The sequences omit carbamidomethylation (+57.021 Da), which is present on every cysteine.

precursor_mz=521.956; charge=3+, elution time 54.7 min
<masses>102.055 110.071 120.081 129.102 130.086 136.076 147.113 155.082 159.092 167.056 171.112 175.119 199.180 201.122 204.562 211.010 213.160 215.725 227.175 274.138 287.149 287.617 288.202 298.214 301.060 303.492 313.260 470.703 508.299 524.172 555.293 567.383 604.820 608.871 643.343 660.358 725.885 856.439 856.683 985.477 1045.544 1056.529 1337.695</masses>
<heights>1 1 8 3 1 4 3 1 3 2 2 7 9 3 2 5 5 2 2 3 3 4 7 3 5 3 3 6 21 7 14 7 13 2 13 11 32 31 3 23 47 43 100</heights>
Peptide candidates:
1. LIEVFRYPEELR, 0.99
Bonds covered: 7 of 11; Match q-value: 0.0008
Assignments:
102.055 → Imm-E
120.081 → Imm-F
136.076 → Imm-Y
175.119 → y1
199.180 → a2
227.175 → b2
288.202 → y2
555.293 → y8 2+
604.820 → y9 2+
643.343 → y5
725.885 → y11 2+
1337.695 → y10

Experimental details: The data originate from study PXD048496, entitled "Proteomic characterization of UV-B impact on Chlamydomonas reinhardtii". The sample originates from Chlamydomonas reinhardtii. Cells disrupted with glass beads; membrane-enriched pellet solubilized in SDS/Laemmli, stacked in NuPAGE gel, in-gel trypsin digestion; nanoLC-MS/MS on a C18 column with 120-min gradient, Q Exactive HF, label-free. The sample: material: cells, membrane-enriched pellet; treatment: UV-B; time: 16 h; medium: High Salt Medium. Proteolytic enzyme: trypsin. The experiment used Q Exactive HF as its mass spectrometer.